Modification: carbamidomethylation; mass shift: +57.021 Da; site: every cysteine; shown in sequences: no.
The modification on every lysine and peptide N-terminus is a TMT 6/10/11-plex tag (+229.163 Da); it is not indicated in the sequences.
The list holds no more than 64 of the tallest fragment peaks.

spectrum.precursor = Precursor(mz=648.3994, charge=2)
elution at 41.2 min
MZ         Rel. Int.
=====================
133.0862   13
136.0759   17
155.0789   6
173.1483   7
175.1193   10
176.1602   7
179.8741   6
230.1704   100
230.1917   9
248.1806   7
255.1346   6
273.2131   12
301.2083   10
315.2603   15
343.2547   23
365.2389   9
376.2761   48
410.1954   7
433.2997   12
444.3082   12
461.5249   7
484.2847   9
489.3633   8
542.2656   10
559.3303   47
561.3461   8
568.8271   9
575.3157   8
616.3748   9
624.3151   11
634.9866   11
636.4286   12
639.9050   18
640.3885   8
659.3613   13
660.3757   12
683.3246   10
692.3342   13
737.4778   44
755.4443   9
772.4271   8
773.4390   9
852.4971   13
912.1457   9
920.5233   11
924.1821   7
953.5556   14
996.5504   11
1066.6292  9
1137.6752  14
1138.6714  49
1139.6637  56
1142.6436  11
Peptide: LTDTFLK (prob. 99%)
PTMs: only the fixed ones
Elemental formula: C55[13C]8H104N10[15N]2O16
Explained intensity: 43%
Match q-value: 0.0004
Protein match: Trafficking protein particle complex subunit 13 (Trappc13, Q3TIR1)
Position in protein: 389-395
Residues the ladder does not order: none
Annotation: [(230.1704, "cleaved tag"), (376.2761, "y1"), (559.3303, "b3"), (737.4778, "y4"), (343.2547, "b1"), (315.2603, "a1"), (953.5556, "y6"), (852.4971, "y5"), (636.4286, "y3"), (660.3757, "b4"), (444.3082, "b2"), (920.5233, "b6"), (489.3633, "y2")]

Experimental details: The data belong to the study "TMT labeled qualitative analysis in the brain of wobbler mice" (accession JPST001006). Material from Mus musculus was analysed. The sample: material: brain; tmt mix: wobbler and wild type; fraction: 5. The proteins were cleaved with trypsin. The instrument in this experiment was Q Exactive.